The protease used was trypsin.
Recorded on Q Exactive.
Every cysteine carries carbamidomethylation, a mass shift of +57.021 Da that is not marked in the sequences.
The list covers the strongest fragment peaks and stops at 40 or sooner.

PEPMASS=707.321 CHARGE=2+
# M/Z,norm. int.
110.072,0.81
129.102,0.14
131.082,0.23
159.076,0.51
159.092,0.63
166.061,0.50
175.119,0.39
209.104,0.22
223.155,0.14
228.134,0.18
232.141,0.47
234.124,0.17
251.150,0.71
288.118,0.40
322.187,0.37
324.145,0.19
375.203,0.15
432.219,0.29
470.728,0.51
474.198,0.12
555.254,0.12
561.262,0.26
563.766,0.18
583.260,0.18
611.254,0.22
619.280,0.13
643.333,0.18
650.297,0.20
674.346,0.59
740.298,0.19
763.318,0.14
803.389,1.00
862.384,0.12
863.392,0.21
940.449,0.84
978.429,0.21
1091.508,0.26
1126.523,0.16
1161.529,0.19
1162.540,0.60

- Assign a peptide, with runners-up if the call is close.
  SAEWHELEAEGR
Confidence: 99%

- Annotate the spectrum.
  110.072 [imm H], 131.082 [a2], 159.076 [b2], 159.092 [imm W], 175.119 [y1], 232.141 [y2], 288.118 [b3], 324.145 [int. WH], 432.219 [y4], 470.728 [y8++], 474.198 [b4], 555.254 [y9-NH3++], 561.262 [y5], 563.766 [y9++], 583.260 [a5], 611.254 [b5], 619.280 [y10-H2O++], 674.346 [y6], 740.298 [b6], 803.389 [y7], 940.449 [y8], 1126.523 [y9]

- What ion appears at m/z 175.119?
  That peak, m/z 175.119, is y1: the last residue (R), charge 1+.

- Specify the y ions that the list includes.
  y1, y2, y4, y5, y6, y7, y8 and y9.